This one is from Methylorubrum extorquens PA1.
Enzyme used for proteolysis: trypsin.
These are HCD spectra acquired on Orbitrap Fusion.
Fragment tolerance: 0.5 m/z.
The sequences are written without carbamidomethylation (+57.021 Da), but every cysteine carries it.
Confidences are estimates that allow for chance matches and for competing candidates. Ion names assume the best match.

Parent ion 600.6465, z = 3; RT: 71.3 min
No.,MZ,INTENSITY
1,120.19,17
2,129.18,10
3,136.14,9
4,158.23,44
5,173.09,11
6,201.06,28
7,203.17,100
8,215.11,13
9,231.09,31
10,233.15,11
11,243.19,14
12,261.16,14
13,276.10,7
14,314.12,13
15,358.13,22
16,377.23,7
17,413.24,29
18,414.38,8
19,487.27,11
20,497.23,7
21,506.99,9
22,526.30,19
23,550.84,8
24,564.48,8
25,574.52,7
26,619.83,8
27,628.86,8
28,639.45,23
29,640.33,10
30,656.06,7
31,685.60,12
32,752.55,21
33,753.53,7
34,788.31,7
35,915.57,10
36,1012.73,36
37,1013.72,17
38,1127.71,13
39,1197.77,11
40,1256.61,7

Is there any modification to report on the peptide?
No modification to report.

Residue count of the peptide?
The peptide has 15 residues.

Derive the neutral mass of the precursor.
Applying (m/z − 1.00728) × 3 yields 1798.918 Da.

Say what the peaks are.
276.10 is y(2) | 413.24 is y(3) | 526.30 is y(4) | 639.45 is y(5) | 752.55 is y(6) | 915.57 is y(7) | 1012.73 is y(8) | 506.99 is y(8) 2+ | 1127.71 is y(9) | 564.48 is y(9) 2+ | 231.09 is b(2) | 788.31 is b(7) | 129.18 is y(1)-H2O | 619.83 is y(10)-H2O 2+ | 203.17 is a(2) | 628.86 is y(10) 2+ or b(11)-H2O 2+ | 685.60 is y(11) 2+ or b(12)-H2O 2+ | 136.14 is Y immonium | 414.38 is y(3) isotope | 640.33 is y(5) isotope | 753.53 is y(6) isotope | 1013.72 is y(8) isotope

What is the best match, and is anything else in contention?
MVAELEDPYILIHEK
Assignment confidence: 99%

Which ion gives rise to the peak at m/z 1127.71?
m/z 1127.71 is due to y(9), that is, the last 9 residues (DPYILIHEK), charge 1+.

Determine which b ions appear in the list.
b2 and b7.

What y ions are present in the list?
y2, y3, y4, y5, y6, y7, y8 and y9.

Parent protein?
Chaperonin GroEL (groEL, A0A1S1NYT7), residues 211 to 225; number of other genes with the same peptide: 3.